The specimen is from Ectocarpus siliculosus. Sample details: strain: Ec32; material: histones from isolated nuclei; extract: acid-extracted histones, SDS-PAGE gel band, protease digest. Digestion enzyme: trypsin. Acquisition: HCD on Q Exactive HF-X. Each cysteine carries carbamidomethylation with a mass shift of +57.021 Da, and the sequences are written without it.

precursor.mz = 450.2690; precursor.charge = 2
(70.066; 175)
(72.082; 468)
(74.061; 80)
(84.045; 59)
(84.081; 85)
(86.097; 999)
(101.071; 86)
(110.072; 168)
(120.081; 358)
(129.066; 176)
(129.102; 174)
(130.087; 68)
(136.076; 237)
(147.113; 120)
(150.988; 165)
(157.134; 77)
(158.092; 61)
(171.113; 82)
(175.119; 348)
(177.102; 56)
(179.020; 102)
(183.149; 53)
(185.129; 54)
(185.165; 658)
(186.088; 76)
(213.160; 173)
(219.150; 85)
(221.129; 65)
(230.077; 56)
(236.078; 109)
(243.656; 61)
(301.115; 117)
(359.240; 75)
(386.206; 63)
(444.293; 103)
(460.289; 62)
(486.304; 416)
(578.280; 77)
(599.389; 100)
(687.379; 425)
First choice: VLGADVAVR, 90%
Elemental formula: C39H70N12O12; Cleavages seen: 3 of 8; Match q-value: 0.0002; From protein: Trifunctional purine biosynthetic protein adenosine-3 (Esi_0081_0020, D8LT70); Protein's organism: Ectocarpus siliculosus; Stretches of unproven order: V1-L2, G3-D5, V6-V8
Peak annotations:
72.082  Imm-V
86.097  Imm-L/I
101.071  int(GA-CO)
129.066  int(GA)
158.092  y1-NH3
171.113  int(LG)
175.119  y1
185.165  a2
213.160  b2
444.293  y4
687.379  y7